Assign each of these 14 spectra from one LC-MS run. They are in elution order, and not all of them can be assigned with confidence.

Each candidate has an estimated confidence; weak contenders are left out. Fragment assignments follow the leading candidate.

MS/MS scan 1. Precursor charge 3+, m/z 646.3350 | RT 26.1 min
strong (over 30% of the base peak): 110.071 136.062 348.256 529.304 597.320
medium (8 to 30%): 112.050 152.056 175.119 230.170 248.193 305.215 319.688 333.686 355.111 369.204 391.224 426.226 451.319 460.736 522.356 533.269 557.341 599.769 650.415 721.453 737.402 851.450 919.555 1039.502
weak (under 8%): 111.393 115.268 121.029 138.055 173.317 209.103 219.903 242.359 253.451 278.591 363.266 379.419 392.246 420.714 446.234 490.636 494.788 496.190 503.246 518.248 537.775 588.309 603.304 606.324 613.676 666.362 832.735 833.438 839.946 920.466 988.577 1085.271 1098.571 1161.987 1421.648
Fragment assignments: 451.319 = y1; 522.356 = y2; 650.415 = y4; 721.453 = y5; 919.555 = y7; 392.246 = b1; 529.304 = b2; 666.362 = b3; 333.686 = b3++; 737.402 = b4; 369.204 = b4++; 851.450 = b5; 426.226 = b5++; 988.577 = y8-H3PO4; 494.788 = y8-H3PO4++; 833.438 = b5-H2O; 920.466 = b6-H3PO4; 460.736 = b6-H3PO4++; 599.769 = b8-H2O++; 613.676 = precursor-H3PO4+++; 110.071 = H immonium; 305.215 = whole tag
Suggested sequence: [TMTpro]-SHHANS[Phospho]PTAGAAK[TMTpro]
P(correct): 0.99
Monoisotopic mass: 1935.9813 Da | Error: +1.0 ppm | Matched intensity: 37% | Observed mass: 1935.983 Da

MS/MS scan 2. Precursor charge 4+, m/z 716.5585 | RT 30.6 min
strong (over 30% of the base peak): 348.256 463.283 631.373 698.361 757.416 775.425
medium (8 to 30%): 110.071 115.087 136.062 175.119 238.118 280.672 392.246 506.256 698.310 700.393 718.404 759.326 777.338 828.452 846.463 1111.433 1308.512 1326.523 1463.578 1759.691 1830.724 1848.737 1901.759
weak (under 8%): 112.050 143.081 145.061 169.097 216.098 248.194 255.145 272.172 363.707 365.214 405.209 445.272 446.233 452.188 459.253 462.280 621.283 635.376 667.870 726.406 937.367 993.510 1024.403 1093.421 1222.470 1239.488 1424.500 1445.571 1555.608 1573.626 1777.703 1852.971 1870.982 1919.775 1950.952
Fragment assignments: 175.119 = y1; 405.209 = y3; 506.256 = y4; 621.283 = y5; 1424.500 = y12; 392.246 = b1; 463.283 = b2; 631.373 = b4; 718.404 = b5; 775.425 = b6; 846.463 = b7; 777.338 = y7-H3PO4; 937.367 = y8-H3PO4; 1024.403 = y9-H3PO4; 1111.433 = y10-H3PO4; 1239.488 = y11-H3PO4; 1326.523 = y12-H3PO4; 1463.578 = y13-H3PO4; 1777.703 = y16-H3PO4; 1848.737 = y17-H3PO4; 1919.775 = y18-H3PO4; 445.272 = b2-H2O; 700.393 = b5-H2O; 757.416 = b6-H2O; 828.452 = b7-H2O; 115.087 = internal AA-CO; 143.081 = internal AA; 145.061 = internal SG; 169.097 = internal AP; 216.098 = internal SQ; 452.188 = internal ADQH; 110.071 = H immonium
Suggested sequence: [TMTpro]-SAPASGAAAADQHSQSSC[Carbamidomethyl]SS[Phospho]DTTER
P(correct): 0.50
Close rivals: [TMTpro]-SAPASGAAAADQHSQSSC[Carbamidomethyl]S[Phospho]SDTTER (0.45)
The doubt is over which residue is modified.
From protein: YY1 associated factor 2 (Yaf2, D3ZII7) | Observed mass: 2862.205 Da

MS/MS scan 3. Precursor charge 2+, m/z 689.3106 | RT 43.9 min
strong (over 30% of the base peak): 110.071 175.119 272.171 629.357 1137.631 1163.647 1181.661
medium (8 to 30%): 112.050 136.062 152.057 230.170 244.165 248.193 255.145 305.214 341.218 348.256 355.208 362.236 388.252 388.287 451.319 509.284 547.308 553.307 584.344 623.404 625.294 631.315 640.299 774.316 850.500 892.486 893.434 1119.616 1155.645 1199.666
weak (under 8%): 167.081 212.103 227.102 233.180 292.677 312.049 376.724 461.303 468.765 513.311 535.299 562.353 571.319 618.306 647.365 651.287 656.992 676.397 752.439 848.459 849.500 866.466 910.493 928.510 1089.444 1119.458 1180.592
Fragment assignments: 175.119 = y1; 272.171 = y2; 651.287 = y5; 362.236 = b1; 255.145 = y2-NH3; 355.208 = y3-H3PO4; 553.307 = y5-H3PO4; 629.357 = b4-H3PO4; 305.214 = whole tag
Suggested sequence: [TMTpro]-GPTS[Phospho]PTT[Phospho]PR
P(correct): 0.75
Close rivals: [TMTpro]-GPT[Phospho]SPTT[Phospho]PR (0.20)
The doubt is over which residue is modified.
From protein: Neural proliferation differentiation and control protein 1 (Npdc1, F7EWX9) | Observed mass: 1376.607 Da

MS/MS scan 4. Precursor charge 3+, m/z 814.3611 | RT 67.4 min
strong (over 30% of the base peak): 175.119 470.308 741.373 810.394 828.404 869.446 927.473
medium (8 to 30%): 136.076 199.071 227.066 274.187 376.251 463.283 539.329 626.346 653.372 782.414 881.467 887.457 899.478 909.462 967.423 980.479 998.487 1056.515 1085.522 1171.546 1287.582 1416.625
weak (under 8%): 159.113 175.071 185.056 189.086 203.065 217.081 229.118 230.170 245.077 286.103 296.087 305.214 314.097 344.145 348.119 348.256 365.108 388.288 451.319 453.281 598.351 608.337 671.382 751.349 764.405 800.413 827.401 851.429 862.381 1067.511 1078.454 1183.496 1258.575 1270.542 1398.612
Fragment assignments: 175.119 = y1; 274.187 = y2; 470.308 = y4; 751.349 = y6; 967.423 = y8; 1183.496 = y10; 376.251 = b1; 463.283 = b2; 626.346 = b3; 741.373 = b4; 828.404 = b5; 927.473 = b6; 1056.515 = b7; 1171.546 = b8; 1258.575 = b9; 453.281 = y4-NH3; 539.329 = y5-H3PO4; 653.372 = y6-H3PO4; 782.414 = y7-H3PO4; 862.381 = y7-H2O; 869.446 = y8-H3PO4; 998.487 = y9-H3PO4; 1078.454 = y9-H2O; 1085.522 = y10-H3PO4; 1287.582 = y12-H3PO4; 1416.625 = y13-H3PO4; 608.337 = b3-H2O; 810.394 = b5-H2O; 909.462 = b6-H2O; 348.256 = a1; 598.351 = a3; 800.413 = a5; 899.478 = a6; 175.071 = internal SS; 185.056 = internal DS-H2O; 189.086 = internal SE-CO; 199.071 = internal SE-H2O; 203.065 = internal DS; 217.081 = internal SE; 227.066 = internal ED-H2O; 229.118 = internal VE; 245.077 = internal ED; 344.145 = internal VED; 136.076 = Y immonium; 305.214 = whole tag
Suggested sequence: [TMTpro]-ASYDSVEDSSESENS[Phospho]PVVR
P(correct): 0.99
Monoisotopic mass: 2440.0604 Da | Error: +0.5 ppm | Matched intensity: 88% | From protein: Protein piccolo (Pclo, Q9JKS6) | Observed mass: 2440.061 Da

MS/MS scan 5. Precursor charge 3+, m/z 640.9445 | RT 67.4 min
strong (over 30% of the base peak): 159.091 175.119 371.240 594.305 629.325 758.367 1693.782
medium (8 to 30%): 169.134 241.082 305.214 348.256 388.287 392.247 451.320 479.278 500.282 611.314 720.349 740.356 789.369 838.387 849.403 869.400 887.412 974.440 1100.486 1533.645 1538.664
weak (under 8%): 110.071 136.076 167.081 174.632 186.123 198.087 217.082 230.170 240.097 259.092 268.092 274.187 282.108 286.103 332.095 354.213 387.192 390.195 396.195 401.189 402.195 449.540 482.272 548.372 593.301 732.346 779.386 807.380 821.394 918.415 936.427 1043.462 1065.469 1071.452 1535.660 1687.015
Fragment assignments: 175.119 = y1; 274.187 = y2; 371.240 = y3; 186.123 = y3++; 500.282 = y4; 629.325 = y5; 758.367 = y6; 887.412 = y7; 974.440 = y8; 392.247 = b1; 479.278 = b2; 594.305 = b3; 354.213 = y3-NH3; 482.272 = y4-H2O; 611.314 = y5-H2O; 740.356 = y6-H2O; 869.400 = y7-H2O; 1043.462 = y9-H3PO4; 849.403 = b5-H3PO4; 217.082 = internal SE; 241.082 = internal EE-H2O; 259.092 = internal EE; 159.091 = W immonium; 305.214 = whole tag
Suggested sequence: [TMTpro]-SSDWS[Phospho]SEEEEPVR
P(correct): 0.90
Close rivals: [TMTpro]-SSDWSS[Phospho]EEEEPVR (0.05)
The doubt is over which residue is modified.
Monoisotopic mass: 1919.8111 Da | Error: +0.3 ppm | Matched intensity: 54% | Observed mass: 1919.812 Da

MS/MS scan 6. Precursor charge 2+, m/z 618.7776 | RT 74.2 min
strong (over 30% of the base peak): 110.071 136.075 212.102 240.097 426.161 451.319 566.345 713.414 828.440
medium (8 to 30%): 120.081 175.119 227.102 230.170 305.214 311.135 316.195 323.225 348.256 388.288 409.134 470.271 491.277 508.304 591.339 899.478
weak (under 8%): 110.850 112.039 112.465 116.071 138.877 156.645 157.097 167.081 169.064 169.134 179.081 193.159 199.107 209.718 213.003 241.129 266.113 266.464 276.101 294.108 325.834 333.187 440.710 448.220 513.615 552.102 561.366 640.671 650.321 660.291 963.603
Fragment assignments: 451.319 = y1; 566.345 = y2; 713.414 = y3; 828.440 = y4; 899.478 = y5; 240.097 = b2-H3PO4; 311.135 = b3-H3PO4; 426.161 = b4-H3PO4; 120.081 = F immonium; 305.214 = whole tag
Suggested sequence: [Acetyl]-S[Phospho]QADFDK[TMTpro]
P(correct): 0.90
Monoisotopic mass: 1235.5396 Da | Error: +0.9 ppm | Matched intensity: 48% | From protein: Acyl-CoA-binding protein (Dbi, P11030) | Observed mass: 1235.541 Da

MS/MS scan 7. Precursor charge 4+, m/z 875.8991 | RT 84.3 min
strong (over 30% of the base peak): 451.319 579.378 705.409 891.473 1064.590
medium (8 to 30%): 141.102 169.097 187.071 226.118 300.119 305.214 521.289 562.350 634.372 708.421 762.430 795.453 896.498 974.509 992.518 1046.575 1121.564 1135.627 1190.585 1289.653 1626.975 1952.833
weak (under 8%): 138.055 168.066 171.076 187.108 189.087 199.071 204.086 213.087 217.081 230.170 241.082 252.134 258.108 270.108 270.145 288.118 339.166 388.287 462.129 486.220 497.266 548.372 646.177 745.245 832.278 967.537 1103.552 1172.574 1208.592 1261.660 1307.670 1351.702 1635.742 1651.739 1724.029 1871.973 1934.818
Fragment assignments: 451.319 = y1; 579.378 = y2; 708.421 = y3; 795.453 = y4; 896.498 = y5; 967.537 = y6; 1064.590 = y7; 1135.627 = y8; 1351.702 = y10; 521.289 = b2; 634.372 = b3; 705.409 = b4; 762.430 = b5; 891.473 = b6; 992.518 = b7; 1121.564 = b8; 1208.592 = b9; 1307.670 = b10; 562.350 = y2-NH3; 1046.575 = y7-H2O; 974.509 = b7-H2O; 1103.552 = b8-H2O; 1190.585 = b9-H2O; 1289.653 = b10-H2O; 1651.739 = b13-H3PO4; 1952.833 = b16-H3PO4; 141.102 = internal AP-CO; 169.097 = internal AP; 171.076 = internal TS-H2O; 187.071 = internal GE; 187.108 = internal SV; 189.087 = internal TS; 199.071 = internal ES-H2O; 217.081 = internal ES; 252.134 = internal PAT-H2O; 258.108 = internal EQ; 270.108 = internal GET-H2O; 270.145 = internal PAT; 288.118 = internal GET; 462.129 = internal DC[Carbamidomethyl]AD; 486.220 = internal PATSE; 305.214 = whole tag
Suggested sequence: [TMTpro]-TDIAGETESVS[Phospho]DC[Carbamidomethyl]ADDVSEAPATSEQK[TMTpro]
P(correct): 0.95
Monoisotopic mass: 3499.5682 Da | Error: -0.3 ppm | Matched intensity: 83% | From protein: Lipopolysaccharide-responsive and beige-like anchor protein (Lrba, A0A0G2JYR4) | Observed mass: 3499.567 Da

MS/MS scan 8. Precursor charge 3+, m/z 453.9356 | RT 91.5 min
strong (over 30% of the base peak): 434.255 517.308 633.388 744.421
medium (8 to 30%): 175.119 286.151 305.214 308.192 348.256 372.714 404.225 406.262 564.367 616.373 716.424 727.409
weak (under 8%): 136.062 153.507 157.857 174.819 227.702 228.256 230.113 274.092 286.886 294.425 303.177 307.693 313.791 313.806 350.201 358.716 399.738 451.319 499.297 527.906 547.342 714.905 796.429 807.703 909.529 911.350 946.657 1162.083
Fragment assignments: 175.119 = y1; 303.177 = y2; 404.225 = y3; 517.308 = y4; 616.373 = y5; 744.421 = b3; 286.151 = y2-NH3; 499.297 = y4-H2O; 716.424 = a3; 305.214 = whole tag
Suggested sequence: [TMTpro]-YYLVLTQR
P(correct): 0.90
Monoisotopic mass: 1358.7883 Da | Error: -2.4 ppm | Matched intensity: 38% | From protein: Dynein regulatory complex protein 1 (Drc1, Q5XI65) | Observed mass: 1358.785 Da

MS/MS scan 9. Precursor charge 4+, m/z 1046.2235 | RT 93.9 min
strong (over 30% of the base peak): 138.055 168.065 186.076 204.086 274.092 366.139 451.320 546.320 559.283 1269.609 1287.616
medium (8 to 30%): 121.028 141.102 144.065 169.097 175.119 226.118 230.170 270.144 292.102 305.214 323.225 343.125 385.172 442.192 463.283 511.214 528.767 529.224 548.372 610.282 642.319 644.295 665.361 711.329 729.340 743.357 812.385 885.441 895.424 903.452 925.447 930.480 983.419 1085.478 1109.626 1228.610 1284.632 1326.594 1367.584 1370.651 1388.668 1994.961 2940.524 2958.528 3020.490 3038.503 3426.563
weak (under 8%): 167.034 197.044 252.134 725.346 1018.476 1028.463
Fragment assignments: 175.119 = y1; 559.283 = y5; 983.419 = y9; 1367.584 = y13; 463.283 = b2; 644.295 = b3; 812.385 = b5; 1028.463 = b7; 1085.478 = b8; 642.319 = y6-H3PO4; 885.441 = y9-H3PO4; 1269.609 = y13-H3PO4; 1370.651 = y14-H3PO4; 546.320 = b3-H3PO4; 895.424 = b6-H2O; 930.480 = b7-H3PO4; 1326.594 = b11-H2O; 252.134 = internal PAT-H2O; 270.144 = internal PAT; 385.172 = internal PATD; 442.192 = internal PATDG; 529.224 = internal PATDGS; 305.214 = whole tag
Suggested sequence: [TMTpro]-SAT[Phospho]PATDGSATPATDGSVTPATDGSITPATDGSVT[Phospho]PATDR
P(correct): 0.60
Close rivals: [TMTpro]-SAT[Phospho]PATDGSATPATDGSVTPATDGSITPAT[Phospho]DGSVTPATDR (0.10); [TMTpro]-SAT[Phospho]PATDGSAT[Phospho]PATDGSVTPATDGSITPATDGSVTPATDR (0.05); [TMTpro]-SAT[Phospho]PATDGS[Phospho]ATPATDGSVTPATDGSITPATDGSVTPATDR (0.05); anything else (0.20)
The doubt is over which residue is modified.
From protein: CaM kinase-like vesicle-associated protein (Camkv, Q63092) | Observed mass: 4180.865 Da

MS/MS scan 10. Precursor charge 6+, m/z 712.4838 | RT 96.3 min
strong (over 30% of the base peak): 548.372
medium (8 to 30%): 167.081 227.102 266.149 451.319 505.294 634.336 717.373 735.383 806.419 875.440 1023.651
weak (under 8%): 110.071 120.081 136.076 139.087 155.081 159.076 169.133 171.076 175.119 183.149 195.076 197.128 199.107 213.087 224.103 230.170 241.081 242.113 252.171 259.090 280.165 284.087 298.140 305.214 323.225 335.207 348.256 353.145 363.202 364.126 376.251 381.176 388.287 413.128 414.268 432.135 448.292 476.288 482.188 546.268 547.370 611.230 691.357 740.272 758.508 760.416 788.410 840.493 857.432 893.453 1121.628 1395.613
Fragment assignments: 451.319 = y1; 548.372 = y2; 758.508 = y4; 1121.628 = y7; 376.251 = b1; 505.294 = b2; 634.336 = b3; 735.383 = b4; 806.419 = b5; 893.453 = b6; 1395.613 = b12; 414.268 = y5-H3PO4++; 1023.651 = y7-H3PO4; 717.373 = b4-H2O; 788.410 = b5-H2O; 875.440 = b6-H2O; 348.256 = a1; 159.076 = internal AS; 169.133 = internal PV-CO; 197.128 = internal PV; 199.107 = internal EP-CO; 213.087 = internal DP; 224.103 = internal PSG-H2O; 227.102 = internal EP; 241.081 = internal EE-H2O; 242.113 = internal PSG; 259.090 = internal EE; 298.140 = internal PEA; 364.126 = internal PVS[Phospho]; 305.214 = whole tag
Suggested sequence: [TMTpro]-AEETASASGDGDPSGEEEEPEATSS[Phospho]DTGAPVS[Phospho]PLPK[TMTpro]
P(correct): 0.25
Close rivals: [TMTpro]-AEETASASGDGDPSGEEEEPEATS[Phospho]SDTGAPVS[Phospho]PLPK[TMTpro] (0.20); [TMTpro]-AEETASASGDGDPS[Phospho]GEEEEPEATSSDTGAPVS[Phospho]PLPK[TMTpro] (0.20); [TMTpro]-AEETASASGDGDPSGEEEEPEATSSDT[Phospho]GAPVS[Phospho]PLPK[TMTpro] (0.10); anything else (0.25)
The doubt is over which residue is modified.
Observed mass: 4268.859 Da

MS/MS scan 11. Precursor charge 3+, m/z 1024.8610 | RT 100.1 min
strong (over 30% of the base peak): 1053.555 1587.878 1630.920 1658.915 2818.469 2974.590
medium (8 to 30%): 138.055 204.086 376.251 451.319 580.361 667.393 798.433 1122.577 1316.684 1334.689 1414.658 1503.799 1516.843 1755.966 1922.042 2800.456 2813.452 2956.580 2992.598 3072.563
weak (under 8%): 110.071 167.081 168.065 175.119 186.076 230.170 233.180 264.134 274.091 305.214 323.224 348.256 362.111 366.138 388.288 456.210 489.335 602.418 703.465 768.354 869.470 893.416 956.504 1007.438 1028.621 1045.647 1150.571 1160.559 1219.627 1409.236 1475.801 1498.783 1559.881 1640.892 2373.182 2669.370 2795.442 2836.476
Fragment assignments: no ion series assigned
Suggested sequence: unknown
Observed mass: 3071.561 Da

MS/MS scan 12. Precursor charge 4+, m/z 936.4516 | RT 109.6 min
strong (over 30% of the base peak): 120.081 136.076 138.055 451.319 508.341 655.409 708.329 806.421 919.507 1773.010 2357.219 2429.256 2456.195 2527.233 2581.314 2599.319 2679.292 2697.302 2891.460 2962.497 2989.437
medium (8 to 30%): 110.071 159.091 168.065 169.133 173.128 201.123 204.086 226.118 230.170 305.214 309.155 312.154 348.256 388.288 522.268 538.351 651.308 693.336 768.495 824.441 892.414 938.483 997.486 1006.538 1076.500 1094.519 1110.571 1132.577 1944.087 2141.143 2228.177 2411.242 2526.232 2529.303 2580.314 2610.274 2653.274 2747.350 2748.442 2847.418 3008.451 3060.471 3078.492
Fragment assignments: 451.319 = y1; 538.351 = y2; 824.441 = y5; 938.483 = y6; 1110.571 = y8; 693.336 = b4; 806.421 = b5; 919.507 = b6; 1006.538 = b7; 1132.577 = b9-H3PO4; 305.214 = whole tag
Suggested sequence: [TMTpro]-GSDELLSGS[Phospho]VLSSPNSNMSGMVVTANGNDSK[TMTpro]
P(correct): 0.40
Close rivals: [TMTpro]-GSDELLSGSVLSS[Phospho]PNSNMSGMVVTANGNDSK[TMTpro] (0.30); [TMTpro]-GSDELLSGSVLS[Phospho]SPNSNMSGMVVTANGNDSK[TMTpro] (0.05); [TMTpro]-GSDELLSGSVLSSPNS[Phospho]NMSGMVVTANGNDSK[TMTpro] (0.05); anything else (0.20)
The doubt is over which residue is modified.
Observed mass: 3741.777 Da

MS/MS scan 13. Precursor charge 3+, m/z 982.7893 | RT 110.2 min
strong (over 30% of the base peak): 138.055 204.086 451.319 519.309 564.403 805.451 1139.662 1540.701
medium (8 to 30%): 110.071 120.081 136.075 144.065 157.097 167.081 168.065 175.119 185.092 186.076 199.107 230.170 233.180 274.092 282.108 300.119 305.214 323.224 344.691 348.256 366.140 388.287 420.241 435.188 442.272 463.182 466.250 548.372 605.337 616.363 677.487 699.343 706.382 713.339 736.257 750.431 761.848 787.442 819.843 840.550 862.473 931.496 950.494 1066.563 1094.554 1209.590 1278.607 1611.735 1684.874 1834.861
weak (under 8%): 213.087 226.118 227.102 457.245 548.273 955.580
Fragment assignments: 451.319 = y1; 564.403 = y2; 677.487 = y3; 840.550 = y4; 955.580 = y5; 1139.662 = y7; 442.272 = b1; 605.337 = b2; 706.382 = b3; 805.451 = b4; 862.473 = b5; 344.691 = b3-H2O++; 787.442 = b4-H2O; 931.496 = b6-H3PO4; 466.250 = b6-H3PO4++; 1094.554 = b7-H3PO4; 1209.590 = b8-H3PO4; 819.843 = b11-H3PO4++; 157.097 = internal VG; 167.081 = internal PS-H2O; 185.092 = internal PS; 282.108 = internal PSD-H2O; 300.119 = internal PSD; 463.182 = internal PSDY; 110.071 = H immonium; 120.081 = F immonium; 136.075 = Y immonium; 305.214 = whole tag
Suggested sequence: [TMTpro]-HYTVGS[Phospho]YDS[Phospho]FDAPSDYIIK[TMTpro]
P(correct): 0.98
Monoisotopic mass: 2945.3423 Da | Error: +1.3 ppm | Matched intensity: 48% | From protein: Isoform 3 of SH3 and multiple ankyrin repeat domains protein 1 (Shank1, Q9WV48-3) | Observed mass: 2945.346 Da

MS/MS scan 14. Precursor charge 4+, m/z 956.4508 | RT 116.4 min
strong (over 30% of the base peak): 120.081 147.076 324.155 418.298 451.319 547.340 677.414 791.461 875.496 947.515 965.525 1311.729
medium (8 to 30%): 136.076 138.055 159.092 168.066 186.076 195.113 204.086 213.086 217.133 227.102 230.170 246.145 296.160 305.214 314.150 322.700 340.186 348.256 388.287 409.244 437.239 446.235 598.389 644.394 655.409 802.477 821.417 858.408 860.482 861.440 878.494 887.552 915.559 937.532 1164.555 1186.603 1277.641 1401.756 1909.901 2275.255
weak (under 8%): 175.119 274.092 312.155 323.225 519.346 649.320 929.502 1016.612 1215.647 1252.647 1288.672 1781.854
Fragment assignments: 147.076 = y1; 246.145 = y2; 418.298 = b1; 547.340 = b2; 644.394 = b3; 791.461 = b4; 878.494 = b5; 965.525 = b6; 1288.672 = b9; 1401.756 = b10; 860.482 = b5-H2O; 947.515 = b6-H2O; 519.346 = a2; 937.532 = a6; 312.155 = internal PDV; 324.155 = internal PPE; 340.186 = internal PEL; 437.239 = internal PPEL; 649.320 = internal PPELPD; 875.496 = internal PDVMK[TMTpro]; 120.081 = F immonium; 305.214 = whole tag
Suggested sequence: [TMTpro]-IEPFSSPPELPDVMK[TMTpro]PQDS[Phospho]GGS[Phospho]ANEQAVQ
P(correct): 0.90
Monoisotopic mass: 3821.7757 Da | Error: -0.4 ppm | Matched intensity: 49% | Observed mass: 3821.774 Da

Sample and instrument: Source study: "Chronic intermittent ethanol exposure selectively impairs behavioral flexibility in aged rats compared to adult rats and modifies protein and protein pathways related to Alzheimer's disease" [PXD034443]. Origin (species): Rattus norvegicus. Sample conditions: material: hippocampus; time: aged (70 weeks old at start); extract: phosphopeptide enrichment; tmt mix: ethanol gavage and water gavage rats; fraction: 11. Enzyme: trypsin. Spectra from Q Exactive HF.